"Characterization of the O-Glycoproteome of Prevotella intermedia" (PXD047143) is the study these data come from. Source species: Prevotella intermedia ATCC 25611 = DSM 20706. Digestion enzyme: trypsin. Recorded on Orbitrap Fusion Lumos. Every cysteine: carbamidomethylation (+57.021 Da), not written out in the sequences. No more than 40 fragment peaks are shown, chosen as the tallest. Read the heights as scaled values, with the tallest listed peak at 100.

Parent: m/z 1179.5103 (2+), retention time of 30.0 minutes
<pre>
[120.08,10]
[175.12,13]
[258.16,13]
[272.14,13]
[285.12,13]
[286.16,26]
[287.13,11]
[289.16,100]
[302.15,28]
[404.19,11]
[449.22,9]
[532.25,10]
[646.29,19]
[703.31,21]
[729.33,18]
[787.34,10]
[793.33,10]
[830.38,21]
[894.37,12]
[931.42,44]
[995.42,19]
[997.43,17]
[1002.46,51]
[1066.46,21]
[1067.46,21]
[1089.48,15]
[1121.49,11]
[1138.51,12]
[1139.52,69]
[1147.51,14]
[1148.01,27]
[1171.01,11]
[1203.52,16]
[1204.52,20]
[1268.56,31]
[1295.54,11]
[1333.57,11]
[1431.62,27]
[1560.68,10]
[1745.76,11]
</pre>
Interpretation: VW[Oxidation]FTGQQYEHATTM[Oxidation]NQDNR (likely)
Neutral mass: 2357.006 Da
Annotated peaks: {"y1": 175.12, "y2": 289.16, "y3": 404.19, "y4": 532.25, "y5": 646.29, "y6": 793.33, "y7": 894.37, "y8": 995.42, "y9": 1066.46, "y10": 1203.52, "b2": 302.15, "b3": 449.22, "y2-NH3": 272.14, "y6-CH4SO": 729.33, "y7-CH4SO": 830.38, "y8-CH4SO": 931.42, "y9-CH4SO": 1002.46, "y10-CH4SO": 1139.52, "y11-CH4SO": 1268.56, "y12-CH4SO": 1431.62, "p-CH4SO++": 1147.51, "p-NH3++": 1171.01, "internal TGQ": 287.13, "imm. F": 120.08, "y9 13C": 1067.46, "p-CH4SO++ 13C": 1148.01, "y10 13C": 1204.52}